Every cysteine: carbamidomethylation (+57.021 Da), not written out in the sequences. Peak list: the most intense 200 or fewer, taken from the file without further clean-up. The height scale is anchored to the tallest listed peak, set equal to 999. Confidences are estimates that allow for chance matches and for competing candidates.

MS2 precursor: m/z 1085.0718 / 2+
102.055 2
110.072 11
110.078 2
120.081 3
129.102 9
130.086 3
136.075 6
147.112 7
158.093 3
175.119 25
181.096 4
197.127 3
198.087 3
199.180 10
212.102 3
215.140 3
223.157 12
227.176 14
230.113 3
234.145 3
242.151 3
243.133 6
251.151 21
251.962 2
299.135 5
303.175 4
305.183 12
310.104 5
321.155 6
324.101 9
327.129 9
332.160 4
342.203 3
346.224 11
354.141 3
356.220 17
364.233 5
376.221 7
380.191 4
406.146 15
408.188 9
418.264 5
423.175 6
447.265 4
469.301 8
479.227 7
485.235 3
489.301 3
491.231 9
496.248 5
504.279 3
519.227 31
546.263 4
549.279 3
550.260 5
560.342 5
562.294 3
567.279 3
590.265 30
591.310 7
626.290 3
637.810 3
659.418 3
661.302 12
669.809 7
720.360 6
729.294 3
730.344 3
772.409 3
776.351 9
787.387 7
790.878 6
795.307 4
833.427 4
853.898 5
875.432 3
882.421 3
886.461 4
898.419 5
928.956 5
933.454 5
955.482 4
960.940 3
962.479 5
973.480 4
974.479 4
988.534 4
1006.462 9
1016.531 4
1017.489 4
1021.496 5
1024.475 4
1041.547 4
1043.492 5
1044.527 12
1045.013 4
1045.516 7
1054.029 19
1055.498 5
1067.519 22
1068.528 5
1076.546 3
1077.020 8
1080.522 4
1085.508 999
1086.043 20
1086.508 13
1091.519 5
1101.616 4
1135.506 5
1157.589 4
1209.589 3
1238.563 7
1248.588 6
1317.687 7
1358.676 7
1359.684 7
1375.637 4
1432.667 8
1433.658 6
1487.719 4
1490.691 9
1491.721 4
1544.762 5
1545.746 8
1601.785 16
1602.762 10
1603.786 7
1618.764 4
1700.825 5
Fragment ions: 175.119 y1 +R, 549.279 y4 +CLT, 787.387 y6 +TH, 886.461 y7 +V, 973.480 y8 +S, 1044.527 y9 +A, 1157.589 y10 +I, 1358.676 y12 +SN, 1487.719 y13 +E, 1544.762 y14 +G, 1601.785 y15 +G, 1700.825 y16 +V, 227.176 b2 +LI, 356.220 b3 +E, 469.301 b4 +L, 158.093 y1-NH3, 955.482 y8-H2O, 882.421 b17-NH3++, 199.180 a2, 1076.546 prec-NH3++, 342.203 internal ELV, 102.055 E immonium, 110.072 H immonium, 974.479 y8 iso1, 1359.684 y12 iso1
Peptide candidates:
1. LIELVGGESNIASVTHCLTR (prob. 99%)
Formula: C92H157N27O31S
Monoisotopic mass: 2168.1260 Da
Mass error: +1.4 ppm
Residues whose order the peaks leave open: S9-N10, T15-H16, C17-T19

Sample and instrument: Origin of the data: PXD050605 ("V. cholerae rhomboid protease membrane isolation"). Taxonomy: Vibrio cholerae O1 biovar El Tor str. N16961. The sample: strain: N16961; material: membrane fraction; fraction: gel band 10. The protease used was trypsin. The measurements were made on Orbitrap Fusion Lumos.